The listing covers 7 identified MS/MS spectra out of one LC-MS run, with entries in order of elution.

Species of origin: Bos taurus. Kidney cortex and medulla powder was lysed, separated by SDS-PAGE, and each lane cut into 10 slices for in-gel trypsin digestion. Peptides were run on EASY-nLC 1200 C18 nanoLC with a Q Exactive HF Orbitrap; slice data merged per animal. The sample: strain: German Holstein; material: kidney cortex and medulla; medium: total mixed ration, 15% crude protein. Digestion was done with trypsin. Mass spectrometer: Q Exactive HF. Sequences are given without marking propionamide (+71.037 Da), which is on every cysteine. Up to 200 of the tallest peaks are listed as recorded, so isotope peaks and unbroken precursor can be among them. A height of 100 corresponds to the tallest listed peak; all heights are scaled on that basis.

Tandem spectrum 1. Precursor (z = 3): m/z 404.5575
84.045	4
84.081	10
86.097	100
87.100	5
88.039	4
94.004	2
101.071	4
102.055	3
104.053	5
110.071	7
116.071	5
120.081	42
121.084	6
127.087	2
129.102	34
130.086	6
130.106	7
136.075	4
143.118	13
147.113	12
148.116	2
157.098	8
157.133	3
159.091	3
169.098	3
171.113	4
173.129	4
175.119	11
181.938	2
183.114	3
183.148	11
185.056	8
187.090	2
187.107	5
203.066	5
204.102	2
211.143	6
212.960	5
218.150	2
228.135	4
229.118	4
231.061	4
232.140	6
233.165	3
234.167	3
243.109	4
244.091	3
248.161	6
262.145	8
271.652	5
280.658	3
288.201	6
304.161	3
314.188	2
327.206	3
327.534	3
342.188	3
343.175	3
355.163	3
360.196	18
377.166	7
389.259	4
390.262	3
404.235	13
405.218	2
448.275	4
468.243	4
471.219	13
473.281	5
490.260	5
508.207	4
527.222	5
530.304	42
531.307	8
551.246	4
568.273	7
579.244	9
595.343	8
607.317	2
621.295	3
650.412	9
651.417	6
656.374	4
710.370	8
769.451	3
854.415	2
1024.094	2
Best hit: INQDPLGIQGR at M+1
Probability: 99%
Assignments:
imm. L/I	86.10
y5	530.30
y3	360.20
b4	471.22
y1	175.12
y5 M+1	531.31
b5	568.27
y2	232.14
y4	473.28
imm. L/I M+1	87.10
imm. D	88.04
b2	228.14
b5-NH3	551.25
imm. Q	101.07
imm. Q-NH3	84.05
y3-H2O	342.19
y3-NH3	343.18

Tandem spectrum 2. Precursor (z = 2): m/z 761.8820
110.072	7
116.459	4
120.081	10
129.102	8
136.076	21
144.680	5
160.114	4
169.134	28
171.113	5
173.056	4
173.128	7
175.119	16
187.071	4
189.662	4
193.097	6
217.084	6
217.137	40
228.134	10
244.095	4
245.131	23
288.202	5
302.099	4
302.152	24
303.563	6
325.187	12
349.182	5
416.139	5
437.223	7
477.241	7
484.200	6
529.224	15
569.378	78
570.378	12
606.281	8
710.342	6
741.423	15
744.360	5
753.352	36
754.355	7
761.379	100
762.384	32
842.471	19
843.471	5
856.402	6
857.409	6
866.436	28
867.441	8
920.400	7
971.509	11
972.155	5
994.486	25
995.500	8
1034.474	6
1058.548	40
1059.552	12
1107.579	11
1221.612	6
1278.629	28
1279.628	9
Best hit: LMGYSETGDPALLR
Probability: 99%
Assignments:
y5	569.38
a2	217.14
y10	1058.55
y12	1278.63
b3	302.15
b2	245.13
imm. Y	136.08
y8	842.47
y1	175.12
y7	741.42
y5 M+1	570.38
y10 M+1	1059.55
y9	971.51
y12 M+1	1279.63
y11	1221.61
y8 M+1	843.47
y2	288.20
GD internal	173.06

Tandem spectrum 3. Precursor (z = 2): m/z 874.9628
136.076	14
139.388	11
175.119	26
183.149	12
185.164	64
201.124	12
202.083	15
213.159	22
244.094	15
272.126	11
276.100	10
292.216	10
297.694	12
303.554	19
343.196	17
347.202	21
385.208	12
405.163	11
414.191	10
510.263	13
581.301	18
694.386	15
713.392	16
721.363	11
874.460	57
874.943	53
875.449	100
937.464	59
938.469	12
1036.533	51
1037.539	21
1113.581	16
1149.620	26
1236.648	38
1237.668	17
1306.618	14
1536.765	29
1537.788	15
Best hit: VIGN(deam)QSLVNELAYTAR
Probability: 95%
Assignments:
a2	185.16
y8	937.46
y9	1036.53
y11	1236.65
y14	1536.77
y1	175.12
y10	1149.62
b2	213.16
y3	347.20
y9 M+1	1037.54
y5	581.30
b7	713.39
y6	694.39
N(deam)Q internal	244.09
imm. Y	136.08
y4	510.26
SL internal	201.12
b4	385.21
y8 M+1	938.47

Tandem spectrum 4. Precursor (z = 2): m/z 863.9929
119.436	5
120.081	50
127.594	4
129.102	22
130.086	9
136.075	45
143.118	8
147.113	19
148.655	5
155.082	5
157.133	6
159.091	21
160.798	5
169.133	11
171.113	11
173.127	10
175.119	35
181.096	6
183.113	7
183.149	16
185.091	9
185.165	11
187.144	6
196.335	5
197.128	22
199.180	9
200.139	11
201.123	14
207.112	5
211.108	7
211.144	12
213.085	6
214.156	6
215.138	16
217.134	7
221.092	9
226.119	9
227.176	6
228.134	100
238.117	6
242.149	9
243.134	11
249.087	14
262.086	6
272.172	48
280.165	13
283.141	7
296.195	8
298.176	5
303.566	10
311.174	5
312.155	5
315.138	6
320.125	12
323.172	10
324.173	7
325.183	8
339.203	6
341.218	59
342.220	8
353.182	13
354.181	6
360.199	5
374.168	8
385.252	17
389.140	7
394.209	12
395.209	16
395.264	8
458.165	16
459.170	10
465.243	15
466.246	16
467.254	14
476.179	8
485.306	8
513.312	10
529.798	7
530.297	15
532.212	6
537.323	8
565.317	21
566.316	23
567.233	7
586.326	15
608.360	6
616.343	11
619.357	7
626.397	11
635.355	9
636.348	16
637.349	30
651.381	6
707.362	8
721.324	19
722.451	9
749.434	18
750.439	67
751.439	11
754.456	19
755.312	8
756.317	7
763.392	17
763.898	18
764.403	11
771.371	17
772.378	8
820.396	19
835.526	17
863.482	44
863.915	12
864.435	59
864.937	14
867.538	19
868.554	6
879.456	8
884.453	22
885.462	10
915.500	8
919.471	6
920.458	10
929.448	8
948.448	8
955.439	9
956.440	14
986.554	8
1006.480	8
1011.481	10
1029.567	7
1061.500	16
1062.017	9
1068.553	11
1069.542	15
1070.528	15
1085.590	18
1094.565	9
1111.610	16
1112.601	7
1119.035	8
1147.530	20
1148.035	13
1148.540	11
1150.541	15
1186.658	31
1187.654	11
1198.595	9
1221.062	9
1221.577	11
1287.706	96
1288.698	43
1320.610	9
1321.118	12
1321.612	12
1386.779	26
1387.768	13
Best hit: LNLVTTW(diox)LQLQIPR
Probability: 85%
Other contenders: something else [15%]
Assignments:
b2	228.13
y10	1287.71
y12²⁺	750.44
b3	341.22
y2	272.17
y10 M+1	1288.70
y1	175.12
y9	1186.66
y11	1386.78
imm. W	159.09
y6	754.46
y7	867.54
y3	385.25
y9 M+1	1187.65
y5	626.40
a2	200.14
y4	513.31
y10-H2O²⁺	635.36
b3 M+1	342.22
b2-NH3	211.11
QIP internal	339.20

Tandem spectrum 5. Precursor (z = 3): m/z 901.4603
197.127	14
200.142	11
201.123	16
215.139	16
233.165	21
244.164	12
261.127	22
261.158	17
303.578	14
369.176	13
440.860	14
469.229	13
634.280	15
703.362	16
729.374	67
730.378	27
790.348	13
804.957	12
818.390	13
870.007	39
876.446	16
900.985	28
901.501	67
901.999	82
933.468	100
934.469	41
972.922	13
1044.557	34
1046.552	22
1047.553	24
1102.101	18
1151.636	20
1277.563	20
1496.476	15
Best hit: LM(ox)ISELDFQDSVFILGFPEELNK at M+2
Probability: 90%
Assignments:
y8	933.47
y6	729.37
y8 M+1	934.47
y6 M+1	730.38
y9 M+1	1047.55
y9	1046.55
b2	261.13
b11-H2O	1277.56
y2	261.16
b6	703.36
y7	876.45
IS internal	201.12
b2-CH4SO	197.13
PEEL internal	469.23
b7	818.39

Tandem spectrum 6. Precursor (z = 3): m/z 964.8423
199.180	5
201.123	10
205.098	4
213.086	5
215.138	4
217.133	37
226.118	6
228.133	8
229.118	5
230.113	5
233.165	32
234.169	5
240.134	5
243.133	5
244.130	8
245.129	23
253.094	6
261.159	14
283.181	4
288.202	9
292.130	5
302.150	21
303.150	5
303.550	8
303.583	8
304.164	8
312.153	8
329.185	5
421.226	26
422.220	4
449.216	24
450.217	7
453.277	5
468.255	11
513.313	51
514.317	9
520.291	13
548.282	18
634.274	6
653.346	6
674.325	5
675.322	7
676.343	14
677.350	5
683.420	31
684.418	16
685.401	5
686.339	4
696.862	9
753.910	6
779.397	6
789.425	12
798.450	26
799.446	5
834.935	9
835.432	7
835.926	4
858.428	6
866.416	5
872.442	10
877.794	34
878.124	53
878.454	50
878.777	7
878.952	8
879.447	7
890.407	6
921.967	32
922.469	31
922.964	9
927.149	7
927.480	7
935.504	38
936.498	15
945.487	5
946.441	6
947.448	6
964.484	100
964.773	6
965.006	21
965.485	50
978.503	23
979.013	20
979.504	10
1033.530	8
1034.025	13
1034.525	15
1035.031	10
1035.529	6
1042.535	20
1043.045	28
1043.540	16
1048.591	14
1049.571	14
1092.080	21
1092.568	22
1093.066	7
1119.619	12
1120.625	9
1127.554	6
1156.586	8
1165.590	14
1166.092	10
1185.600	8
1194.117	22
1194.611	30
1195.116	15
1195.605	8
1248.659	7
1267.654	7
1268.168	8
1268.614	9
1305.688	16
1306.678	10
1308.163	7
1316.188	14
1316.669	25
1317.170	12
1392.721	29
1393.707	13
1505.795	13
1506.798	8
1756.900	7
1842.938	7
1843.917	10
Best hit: LFPFGFVQLSSYLSGEALHDGLPQIR at M+1
Probability: 99%
Assignments:
y4	513.31
y8	935.50
FP-CO internal	217.13
a2	233.17
y17²⁺	921.97
y6	683.42
y17²⁺ M+1	922.47
y22²⁺ M+1	1194.61
y13	1392.72
y19²⁺ M+1	1043.05
y7	798.45
FPFG internal	449.22
FP internal	245.13
y18²⁺	978.50
y22²⁺	1194.12
PFG internal	302.15
y20²⁺	1092.08
y18²⁺ M+1	979.01
y19²⁺	1042.54
PFGFV internal	548.28
y19²⁺ M+2	1043.54
y6 M+1	684.42
y12	1305.69
y22²⁺ M+2	1195.12
y19-NH3²⁺ M+1	1034.53
y24²⁺	1316.19
y9	1048.59
b2	261.16
y21²⁺	1165.59
PFGFVQ internal	676.34
b9	1049.57
y14	1505.80
y19-NH3²⁺	1034.03
y10	1119.62
y8²⁺	468.26
LS internal	201.12
y21²⁺ M+1	1166.09
y19-NH3²⁺ M+2	1035.03
b17	1843.92
y17²⁺ M+2	922.96
y13²⁺	696.86
y2	288.20
y10 M+1	1120.63
y15²⁺	834.94
y4 M+1	514.32
y14 M+1	1506.80
y21-H2O²⁺	1156.59
y22-NH3²⁺	1185.60
GFV internal	304.16
y19-H2O²⁺	1033.53
VQ internal	228.13
FPFG internal M+1	450.22
y15²⁺ M+1	835.43
y11	1248.66
y23²⁺	1267.65
y17	1842.94
HD internal	253.09
y12²⁺	653.35
y19-NH3²⁺ M+3	1035.53
PQ internal	226.12
PFGFVQ internal M+1	677.35
a2 M+1	234.17
FG internal	205.10

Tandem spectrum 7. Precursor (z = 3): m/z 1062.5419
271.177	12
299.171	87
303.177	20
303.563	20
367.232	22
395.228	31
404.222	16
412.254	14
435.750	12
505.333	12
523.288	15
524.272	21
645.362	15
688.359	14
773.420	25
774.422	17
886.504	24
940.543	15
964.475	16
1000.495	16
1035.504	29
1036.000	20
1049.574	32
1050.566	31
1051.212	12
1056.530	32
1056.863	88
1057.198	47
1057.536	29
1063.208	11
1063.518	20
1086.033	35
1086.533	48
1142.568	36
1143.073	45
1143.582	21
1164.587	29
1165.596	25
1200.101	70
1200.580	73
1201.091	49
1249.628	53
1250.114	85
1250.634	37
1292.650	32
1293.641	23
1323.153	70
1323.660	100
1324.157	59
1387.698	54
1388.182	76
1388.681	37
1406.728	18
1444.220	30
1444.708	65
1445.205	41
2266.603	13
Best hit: QGLLEFVDITAAGNISEIQDYLQQLTGAR + a sodium ion in place of a proton (+21.982 Da) (site open)
Probability: 90%
Assignments:
y24²⁺ M+1	1323.66
p-NH3³⁺	1056.86
b3	299.17
y24²⁺	1323.15
y22²⁺	1200.10
y24²⁺ M+2	1324.16
y25²⁺	1387.70
y23²⁺	1249.63
y20²⁺ M+1	1086.53
p-NH3³⁺ M+1	1057.20
y21²⁺ M+1	1143.07
y21²⁺	1142.57
y20²⁺	1086.03
p-H2O³⁺	1056.53
y11	1292.65
y9	1049.57
b4-NH3	395.23
y26²⁺	1444.22
y10	1164.59
p-NH3³⁺ M+2	1057.54
y19²⁺	1035.50
y7	773.42
y10 M+1	1165.60
y8	886.50
b5-NH3	524.27
y21²⁺ M+2	1143.58
y19²⁺ M+1	1036.00
y3	303.18
y7 M+1	774.42
y4	404.22
y17²⁺	964.48
b5-H2O	523.29
y6	645.36
b4	412.25
b6	688.36
a3	271.18